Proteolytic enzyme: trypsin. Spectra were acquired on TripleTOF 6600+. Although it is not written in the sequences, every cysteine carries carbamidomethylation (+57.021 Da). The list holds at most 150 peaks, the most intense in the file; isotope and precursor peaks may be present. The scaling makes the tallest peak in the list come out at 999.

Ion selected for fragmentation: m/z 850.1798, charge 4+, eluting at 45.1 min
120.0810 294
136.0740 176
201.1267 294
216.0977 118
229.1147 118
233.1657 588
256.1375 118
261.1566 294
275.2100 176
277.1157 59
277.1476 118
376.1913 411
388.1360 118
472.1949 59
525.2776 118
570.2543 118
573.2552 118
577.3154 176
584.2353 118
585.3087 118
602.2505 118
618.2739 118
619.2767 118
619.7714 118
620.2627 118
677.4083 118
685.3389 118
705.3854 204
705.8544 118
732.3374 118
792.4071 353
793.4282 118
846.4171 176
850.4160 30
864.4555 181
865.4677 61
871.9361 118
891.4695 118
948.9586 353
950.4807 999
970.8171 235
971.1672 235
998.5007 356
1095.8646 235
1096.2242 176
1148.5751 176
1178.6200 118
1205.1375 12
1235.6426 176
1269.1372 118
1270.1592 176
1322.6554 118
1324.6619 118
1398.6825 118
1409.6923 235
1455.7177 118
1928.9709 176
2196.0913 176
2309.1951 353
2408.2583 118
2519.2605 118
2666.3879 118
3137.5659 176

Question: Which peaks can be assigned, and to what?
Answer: 275.2100 [y2 +KK], 705.3854 [y6], 792.4071 [y7 +S], 950.4807 [y9 +SA], 525.2776 [y10^2+ +V], 1322.6554 [y13 +SGE], 1409.6923 [y14 +S], 891.4695 [y17^2+ +KMI], 948.9586 [y18^2+ +D], 998.5007 [y19^2+ +V], 2196.0913 [y21 +SI], 2309.1951 [y22 +L], 2408.2583 [y23 +V], 1269.1372 [y24^2+ +E], 2666.3879 [y25 +E], 3137.5659 [y29], 261.1566 [b2 +IF], 376.1913 [b3 +D], 846.4171 [y8-NH3], 2519.2605 [y24-H2O], 1324.6619 [y25-H2O^2+], 585.3087 [b5-H2O], 864.4555 [b15-NH3^2+], 233.1657 [a2], 388.1360 [int. EEE], 120.0810 [imm F]

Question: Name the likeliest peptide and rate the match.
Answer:
* IFDINEEEVLSIVDKMISSGEVSASLSDDKK [99%]